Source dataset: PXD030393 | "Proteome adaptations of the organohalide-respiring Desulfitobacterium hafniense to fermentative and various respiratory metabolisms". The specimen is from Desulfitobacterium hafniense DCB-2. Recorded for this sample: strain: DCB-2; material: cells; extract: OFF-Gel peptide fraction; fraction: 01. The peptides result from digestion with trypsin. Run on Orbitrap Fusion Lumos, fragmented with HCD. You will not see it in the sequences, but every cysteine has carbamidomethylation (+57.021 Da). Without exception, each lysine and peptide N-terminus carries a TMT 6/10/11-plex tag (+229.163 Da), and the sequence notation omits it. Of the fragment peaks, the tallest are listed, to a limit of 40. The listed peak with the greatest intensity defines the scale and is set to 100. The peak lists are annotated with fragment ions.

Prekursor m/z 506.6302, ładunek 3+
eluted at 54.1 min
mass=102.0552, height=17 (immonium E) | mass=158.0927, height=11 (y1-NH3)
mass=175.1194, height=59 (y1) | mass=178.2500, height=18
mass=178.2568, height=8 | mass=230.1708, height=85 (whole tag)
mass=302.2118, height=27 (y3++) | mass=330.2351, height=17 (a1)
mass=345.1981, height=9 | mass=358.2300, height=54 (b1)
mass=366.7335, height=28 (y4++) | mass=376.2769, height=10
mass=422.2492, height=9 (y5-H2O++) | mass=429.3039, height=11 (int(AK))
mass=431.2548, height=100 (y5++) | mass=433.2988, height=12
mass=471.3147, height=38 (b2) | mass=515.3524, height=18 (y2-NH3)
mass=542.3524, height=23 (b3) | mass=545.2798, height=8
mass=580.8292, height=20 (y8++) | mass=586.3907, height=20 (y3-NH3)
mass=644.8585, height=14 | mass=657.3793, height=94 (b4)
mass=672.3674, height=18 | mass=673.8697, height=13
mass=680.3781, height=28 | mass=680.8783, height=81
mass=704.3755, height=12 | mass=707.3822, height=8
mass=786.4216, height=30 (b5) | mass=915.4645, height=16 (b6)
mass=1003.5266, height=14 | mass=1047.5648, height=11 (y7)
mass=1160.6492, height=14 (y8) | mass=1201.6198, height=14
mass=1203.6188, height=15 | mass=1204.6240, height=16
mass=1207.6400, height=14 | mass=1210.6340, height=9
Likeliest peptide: QLADEEAKR [near certain, 99%]
Molecular formula: C59[13C]8H114N16[15N]2O21
Precursor error: +4.8 ppm
Share of listed intensity explained: 69%
Bonds covered: 7 of 8
Source protein: Swt1-like HEPN domain-containing protein (Dhaf_0639, B8FV58)
Protein positions: 999-1007
Observed mass: 1516.869 Da
Stretches of unproven order: A7-K8